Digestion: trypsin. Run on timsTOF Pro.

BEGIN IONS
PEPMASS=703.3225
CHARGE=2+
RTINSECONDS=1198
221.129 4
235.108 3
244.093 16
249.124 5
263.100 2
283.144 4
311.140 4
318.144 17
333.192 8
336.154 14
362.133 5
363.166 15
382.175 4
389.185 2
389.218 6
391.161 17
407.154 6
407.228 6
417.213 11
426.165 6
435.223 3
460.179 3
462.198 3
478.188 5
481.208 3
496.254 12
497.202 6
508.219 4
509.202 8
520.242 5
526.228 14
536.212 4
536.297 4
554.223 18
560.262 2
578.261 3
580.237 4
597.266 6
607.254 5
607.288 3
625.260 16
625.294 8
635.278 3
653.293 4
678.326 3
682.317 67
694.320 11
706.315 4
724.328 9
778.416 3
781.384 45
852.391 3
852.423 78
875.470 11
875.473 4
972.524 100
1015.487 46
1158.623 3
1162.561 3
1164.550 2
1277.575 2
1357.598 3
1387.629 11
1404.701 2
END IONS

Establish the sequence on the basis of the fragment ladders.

The neutral mass is 1404.630 Da for the 2+ precursor at m/z 703.3225.

y ions, from the C-terminus, starting at water plus a proton (19.018):
y2 333.192: +314.174 = a gap that could be K + W
y3 496.254: +163.062 = Y
y4 625.294: +129.040 = E
y5 682.317: +57.023 = G
y6 781.384: +99.067 = V
y7 852.423: +71.039 = A
y8 1015.487: +163.064 = Y
y9 1162.561: +147.074 = F
y10 1277.575: +115.014 = D
Whole peptide (MH+) minus the last y ion: 128.06 = a gap that could be Q, or A + G

b ladder (N-terminus first), start = proton (1.007):
b ion 244.093: +243.086 = a gap that could be D + Q, or E + N, or G + W
b ion 391.161: +147.068 = F
b ion 554.223: +163.062 = Y
b ion 625.260: +71.037 = A
b ion 724.328: +99.068 = V

That gives <gap 128.06>DFYAVGEY<gap 314.174>; these steps do not settle the rest.

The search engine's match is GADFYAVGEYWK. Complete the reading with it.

GA weighs 128.059, for the gap of 128.06.
WK weighs 314.174, for the gap of 314.174.
Total: 1404.635 Da calculated, 1404.630 Da from the precursor.

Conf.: 99%
Fragment matches:
  235.11 internal-YA
  244.09 b3
  263.10 internal-DF
  283.14 internal-FY-CO
  311.14 internal-FY
  333.19 y2
  363.17 a4
  382.18 internal-FYA
  391.16 b4
  426.17 internal-DFY
  496.25 y3
  497.20 internal-ADFY
  526.23 a5
  536.21 b5-H2O
  554.22 b5
  597.27 a6
  607.25 b6-H2O
  607.29 y4-H2O
  625.26 b6
  625.29 y4
  682.32 y5
  694.32 parent-H2O^2
  706.32 b7-H2O
  724.33 b7
  781.38 y6
  852.42 y7
  1015.49 y8
  1162.56 y9
  1277.58 y10
Looks chimeric with: TFSVPPGFQSALR (2+), giving b2 249.12, b3 336.15, b4 435.22, y7 778.42, y8 875.47, y9 972.52, y11 1158.62